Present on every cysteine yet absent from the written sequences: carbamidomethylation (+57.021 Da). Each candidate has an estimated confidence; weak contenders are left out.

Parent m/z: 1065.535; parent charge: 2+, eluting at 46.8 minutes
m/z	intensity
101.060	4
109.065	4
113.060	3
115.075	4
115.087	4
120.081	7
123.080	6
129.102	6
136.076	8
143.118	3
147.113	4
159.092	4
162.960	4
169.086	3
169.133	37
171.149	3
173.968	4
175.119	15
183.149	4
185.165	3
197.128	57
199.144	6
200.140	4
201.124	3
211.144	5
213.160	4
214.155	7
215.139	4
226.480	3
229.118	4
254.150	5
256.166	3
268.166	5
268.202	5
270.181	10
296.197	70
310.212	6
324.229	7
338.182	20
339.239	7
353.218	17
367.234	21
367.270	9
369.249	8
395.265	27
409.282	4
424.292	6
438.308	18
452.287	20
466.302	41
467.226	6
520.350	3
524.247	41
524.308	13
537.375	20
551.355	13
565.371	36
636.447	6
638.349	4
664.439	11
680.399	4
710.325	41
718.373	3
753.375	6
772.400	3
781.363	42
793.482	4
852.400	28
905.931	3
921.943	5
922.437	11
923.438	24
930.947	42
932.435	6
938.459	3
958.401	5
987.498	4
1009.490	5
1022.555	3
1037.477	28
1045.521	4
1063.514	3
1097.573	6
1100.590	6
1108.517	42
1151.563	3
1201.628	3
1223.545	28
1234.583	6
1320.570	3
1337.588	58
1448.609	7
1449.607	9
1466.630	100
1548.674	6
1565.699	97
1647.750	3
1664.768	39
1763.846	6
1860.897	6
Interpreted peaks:
y1 175.119
y2 338.182
y3 467.226
y4 524.247
y5 710.325
y6 781.363
y7 852.400
y8 923.438
y9 1037.477
y10 1108.517
y11 1223.545
y12 1337.588
y13 1466.630
y14 1565.699
y15 1664.768
y16 1763.846
y17 1860.897
y17++ 930.947
y18++ 987.498
b3 270.181
b4 367.234
b5 466.302
b6 565.371
b7 664.439
b8 793.482
b10 1022.555
y12-NH3 1320.570
y13-H2O 1448.609
y13-NH3 1449.607
y14-NH3 1548.674
y15-NH3 1647.750
y17-H2O++ 921.943
y17-NH3++ 922.437
a2 129.102
a4 339.239
a5 438.308
a6 537.375
a7 636.447
PV-CO internal 169.133
VV-CO internal 171.149
LP-CO internal 183.149
PV internal 197.128
VV internal 199.144
VE-CO internal 201.124
LP internal 211.144
VE internal 229.118
GLP internal 268.166
PVV internal 296.197
LPV internal 310.212
PVVV internal 395.265
LPVV internal 409.282
PVVVE internal 524.308
PVVVEN internal 638.349
imm(Y) 136.076
imm(W) 159.092
Best match: VGLPVVVENDANAAAWGEYR (0.99)
Mods: none
Formula: C95H144N26O30
Theoretical neutral mass: 2129.0542 Da
Matched intensity: 83%
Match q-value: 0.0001
From protein: Glucokinase (glkA, D6AWX9)
Location: 96-115
Organism: Streptomyces albidoflavus
Measured neutral mass: 2129.055 Da

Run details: Protease for the digest: trypsin. Fragmentation by HCD; spectra measured on Orbitrap Exploris 480.